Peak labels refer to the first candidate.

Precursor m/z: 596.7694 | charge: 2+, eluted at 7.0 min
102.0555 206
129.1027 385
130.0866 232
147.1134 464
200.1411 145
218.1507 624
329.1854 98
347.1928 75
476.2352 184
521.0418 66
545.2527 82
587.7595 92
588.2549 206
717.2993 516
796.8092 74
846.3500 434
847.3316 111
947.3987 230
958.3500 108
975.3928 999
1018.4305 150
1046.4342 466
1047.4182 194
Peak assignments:
102.0555 → E immonium
129.1027 → y1-H2O
130.0866 → y1-NH3
147.1134 → y1
200.1411 → y2-H2O
218.1507 → y2
329.1854 → y3-H2O
347.1928 → y3
476.2352 → y4
545.2527 → b4
587.7595 → prec-H2O^2+
588.2549 → prec-NH3^2+
717.2993 → b6
846.3500 → b7
947.3987 → a8
958.3500 → b8-NH3
975.3928 → b8
1018.4305 → y9-H2O
1046.4342 → b9
Possible peptides:
* RMEQGDEEAK (confidence 0.99)
PTMs: none; Formula: C46H77N15O20S; Calculated monoisotopic mass: 1191.5190 Da; Mass error: +4.4 ppm; Share of listed intensity explained: 93%; Bond coverage: 5 of 9; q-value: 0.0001

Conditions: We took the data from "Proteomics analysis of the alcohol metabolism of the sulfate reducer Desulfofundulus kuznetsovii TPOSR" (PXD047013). Sample source (organism): Desulfofundulus sp. TPOSR. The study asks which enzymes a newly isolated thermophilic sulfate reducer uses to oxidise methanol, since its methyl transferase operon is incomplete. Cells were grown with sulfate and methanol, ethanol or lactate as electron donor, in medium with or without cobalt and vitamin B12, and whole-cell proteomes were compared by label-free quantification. Sample conditions: strain: TPOSR (DSM 110707); genome: GCF_011393055.1; material: cells; treatment: lactate (20 mM) as electron donor; time: mid-exponential phase. The peptides result from digestion with trypsin. The instrument in this experiment was Orbitrap Exploris 480; ions were fragmented by HCD.